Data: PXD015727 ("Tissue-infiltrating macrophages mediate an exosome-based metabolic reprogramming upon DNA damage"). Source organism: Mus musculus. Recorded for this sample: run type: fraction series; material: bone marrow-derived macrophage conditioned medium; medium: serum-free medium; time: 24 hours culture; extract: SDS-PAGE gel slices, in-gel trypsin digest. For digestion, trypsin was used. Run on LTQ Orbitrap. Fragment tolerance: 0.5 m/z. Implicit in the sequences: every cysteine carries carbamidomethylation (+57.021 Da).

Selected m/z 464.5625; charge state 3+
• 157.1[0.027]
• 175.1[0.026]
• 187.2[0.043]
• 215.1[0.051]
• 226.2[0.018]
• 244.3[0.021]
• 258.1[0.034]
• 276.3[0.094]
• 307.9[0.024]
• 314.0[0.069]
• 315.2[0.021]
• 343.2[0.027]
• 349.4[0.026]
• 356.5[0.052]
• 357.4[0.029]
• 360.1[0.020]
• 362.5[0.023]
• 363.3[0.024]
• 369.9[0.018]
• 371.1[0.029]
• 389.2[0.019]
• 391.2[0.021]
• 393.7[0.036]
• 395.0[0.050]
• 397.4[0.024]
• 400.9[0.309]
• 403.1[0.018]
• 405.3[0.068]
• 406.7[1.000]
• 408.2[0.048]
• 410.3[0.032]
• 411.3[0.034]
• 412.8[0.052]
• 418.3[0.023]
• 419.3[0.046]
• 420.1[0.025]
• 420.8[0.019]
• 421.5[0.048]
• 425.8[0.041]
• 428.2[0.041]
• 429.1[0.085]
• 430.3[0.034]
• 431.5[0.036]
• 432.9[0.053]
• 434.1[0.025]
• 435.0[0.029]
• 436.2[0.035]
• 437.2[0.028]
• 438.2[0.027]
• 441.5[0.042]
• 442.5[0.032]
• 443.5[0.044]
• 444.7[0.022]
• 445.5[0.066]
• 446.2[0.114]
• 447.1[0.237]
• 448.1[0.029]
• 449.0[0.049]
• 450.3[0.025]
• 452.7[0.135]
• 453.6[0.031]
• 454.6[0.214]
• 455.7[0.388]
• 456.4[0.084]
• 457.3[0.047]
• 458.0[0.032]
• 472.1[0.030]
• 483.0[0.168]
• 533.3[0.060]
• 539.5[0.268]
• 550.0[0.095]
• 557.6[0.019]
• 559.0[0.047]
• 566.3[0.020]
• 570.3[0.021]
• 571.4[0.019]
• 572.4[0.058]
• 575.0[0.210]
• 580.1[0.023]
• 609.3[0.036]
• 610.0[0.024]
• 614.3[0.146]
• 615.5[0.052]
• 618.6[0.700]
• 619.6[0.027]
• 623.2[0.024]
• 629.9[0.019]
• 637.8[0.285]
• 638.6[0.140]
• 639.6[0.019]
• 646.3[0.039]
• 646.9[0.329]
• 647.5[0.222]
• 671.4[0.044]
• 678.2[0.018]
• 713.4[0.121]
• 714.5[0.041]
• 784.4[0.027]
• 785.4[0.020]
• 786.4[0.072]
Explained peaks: [(175.1, "y1"), (276.3, "y2"), (405.3, "y3"), (533.3, "y4"), (483.0, "y7 2+"), (539.5, "y8 2+"), (575.0, "y9 2+"), (618.6, "y10 2+"), (646.9, "y11 2+"), (428.2, "b5"), (637.8, "y11-H2O 2+"), (550.0, "b10-H2O 2+")]
Matches: {"VGSAIRCDQETR": 0.99}
Modified residues: only the fixed ones | Molecular formula: C54H94N20O21S | Theoretical neutral mass: 1390.6623 Da | Precursor mass error: +2.4 ppm | Share of listed intensity explained: 29% | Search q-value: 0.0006 | Protein: UDP-N-acetylhexosamine pyrophosphorylase-like protein 1 (Uap1l1, Q3TW96) | Observed mass: 1390.666 Da | Order not shown by the fragments: R6-D8